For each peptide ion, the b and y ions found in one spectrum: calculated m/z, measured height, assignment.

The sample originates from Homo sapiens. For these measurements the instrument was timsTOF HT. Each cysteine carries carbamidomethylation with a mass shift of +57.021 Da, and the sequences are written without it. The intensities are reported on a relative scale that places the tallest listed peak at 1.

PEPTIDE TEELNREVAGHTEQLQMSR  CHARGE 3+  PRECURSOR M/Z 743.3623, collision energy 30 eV
m/z 262.151 (0.237) "y2+"
m/z 618.802 (0.230) "b11++"
m/z 629.304 (0.443) "y11++"
m/z 669.326 (0.298) "b12++"
m/z 678.838 (0.428) "y12++"
m/z 743.359 (1.000) "y13++"
m/z 743.368 (0.619) "b6+"
m/z 762.393 (0.188) "y6+"
m/z 891.435 (0.088) "y7+"
m/z 918.448 (0.210) "b16++"
m/z 992.483 (0.098) "y8+"

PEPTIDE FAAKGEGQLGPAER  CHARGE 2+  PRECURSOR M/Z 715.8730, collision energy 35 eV
m/z 290.150 (1.000) "b3+"
m/z 604.309 (0.711) "b6+"
m/z 827.437 (0.376) "y8+"
m/z 1013.501 (0.272) "y10+"
m/z 1141.596 (0.393) "y11+"

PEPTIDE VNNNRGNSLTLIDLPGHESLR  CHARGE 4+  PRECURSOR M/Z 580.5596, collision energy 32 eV
m/z 398.209 (1.000) "y7++"
m/z 454.751 (0.717) "y8++"
m/z 698.358 (0.441) "y6+"
m/z 769.370 (0.524) "b7+"
m/z 795.411 (0.821) "y7+"
m/z 856.402 (0.324) "b8+"
m/z 908.495 (0.427) "y8+"

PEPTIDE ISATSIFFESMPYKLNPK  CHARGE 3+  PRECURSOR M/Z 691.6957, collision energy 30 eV
m/z 471.293 (0.650) "y4+"
m/z 603.813 (0.656) "y10++"
m/z 677.347 (0.577) "y11++"
m/z 750.881 (0.601) "y12++"
m/z 807.423 (1.000) "y13++"
m/z 936.982 (0.399) "y16++"
m/z 980.498 (0.699) "y17++"

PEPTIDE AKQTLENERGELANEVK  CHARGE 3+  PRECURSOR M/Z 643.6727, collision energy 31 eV
m/z 200.139 (1.000) "b2+"
m/z 328.198 (0.828) "b3+"
m/z 489.267 (0.642) "y4+"
m/z 508.280 (0.545) "y9++"
m/z 535.783 (0.560) "b9++"
m/z 542.330 (0.627) "b5+"
m/z 560.304 (0.642) "y5+"
m/z 694.344 (0.634) "y12++"
m/z 750.886 (0.530) "y13++"
m/z 777.897 (0.537) "b14++"
m/z 801.410 (0.851) "y14++"
m/z 802.430 (0.575) "y7+"
m/z 842.418 (0.492) "b15++"
m/z 865.439 (0.746) "y15++"
m/z 891.953 (0.702) "b16++"
m/z 1127.580 (0.328) "b10+"

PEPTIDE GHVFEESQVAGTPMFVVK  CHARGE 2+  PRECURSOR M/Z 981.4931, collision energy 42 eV
m/z 345.250 (1.000) "y3+"
m/z 623.359 (0.389) "y5+"
m/z 720.411 (0.343) "y6+"
m/z 821.459 (0.250) "y7+"
m/z 914.400 (0.417) "b8+"
m/z 949.518 (0.338) "y9+"
m/z 1048.586 (0.366) "y10+"
m/z 1242.575 (0.250) "b12+"
m/z 1521.762 (0.356) "y14+"

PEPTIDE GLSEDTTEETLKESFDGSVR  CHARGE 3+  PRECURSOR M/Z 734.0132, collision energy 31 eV
m/z 387.187 (0.476) "b4+"
m/z 418.241 (0.400) "y4+"
m/z 502.214 (0.359) "b5+"
m/z 512.757 (0.607) "y9++"
m/z 533.268 (0.559) "y5+"
m/z 680.336 (0.469) "y6+"
m/z 684.344 (0.704) "y12++"
m/z 704.310 (0.359) "b7+"
m/z 717.336 (0.317) "b13++"
m/z 748.865 (0.772) "y13++"
m/z 767.368 (0.600) "y7+"
m/z 799.389 (0.676) "y14++"
m/z 849.913 (0.221) "y15++"
m/z 896.411 (0.448) "y8+"
m/z 907.426 (0.807) "y16++"
m/z 963.926 (0.600) "b18++"
m/z 971.947 (1.000) "y17++"
m/z 1015.463 (0.848) "y18++"
m/z 1024.506 (0.738) "y9+"
m/z 1238.638 (0.331) "y11+"

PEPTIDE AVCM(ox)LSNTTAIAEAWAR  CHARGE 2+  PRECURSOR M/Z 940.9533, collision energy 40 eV
m/z 331.143 (1.000) "b3+"
m/z 503.272 (0.422) "y4+"
m/z 591.263 (0.759) "b5+"
m/z 632.315 (0.664) "y5+"
m/z 703.352 (0.569) "y6+"
m/z 893.386 (0.448) "b8+"
m/z 988.521 (0.440) "y9+"
m/z 1203.612 (0.302) "y11+"
m/z 1290.644 (0.414) "y12+"

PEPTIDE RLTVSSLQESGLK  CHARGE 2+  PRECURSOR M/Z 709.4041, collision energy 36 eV
m/z 470.309 (0.614) "b4+"
m/z 533.293 (1.000) "y5+"
m/z 644.373 (0.477) "b6+"
m/z 757.457 (0.693) "b7+"
m/z 861.468 (0.375) "y8+"
m/z 885.515 (0.545) "b8+"
m/z 1014.558 (0.284) "b9+"

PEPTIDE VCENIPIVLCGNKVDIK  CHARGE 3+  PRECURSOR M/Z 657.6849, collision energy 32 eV
m/z 260.106 (0.946) "b2+"
m/z 260.197 (1.000) "y2+"
m/z 375.224 (0.829) "y3+"
m/z 389.149 (0.712) "b3+"
m/z 503.192 (1.000) "b4+"
m/z 616.276 (0.658) "b5+"
m/z 678.389 (0.712) "y12++"
m/z 773.452 (0.324) "y7+"
m/z 791.953 (0.856) "y14++"
m/z 826.413 (0.937) "b7+"
m/z 856.474 (0.559) "y15++"
m/z 933.482 (0.324) "y8+"
m/z 936.490 (0.811) "y16++"
m/z 1046.566 (0.901) "y9+"
m/z 1145.635 (0.712) "y10+"
m/z 1355.771 (0.514) "y12+"

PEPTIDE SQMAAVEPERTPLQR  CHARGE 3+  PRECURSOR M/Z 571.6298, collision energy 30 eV
m/z 498.783 (0.257) "y8++"
m/z 513.314 (0.206) "y4+"
m/z 563.304 (0.160) "y9++"
m/z 612.838 (0.269) "y10++"
m/z 648.357 (0.269) "y11++"
m/z 683.875 (0.603) "y12++"
m/z 749.396 (1.000) "y13++"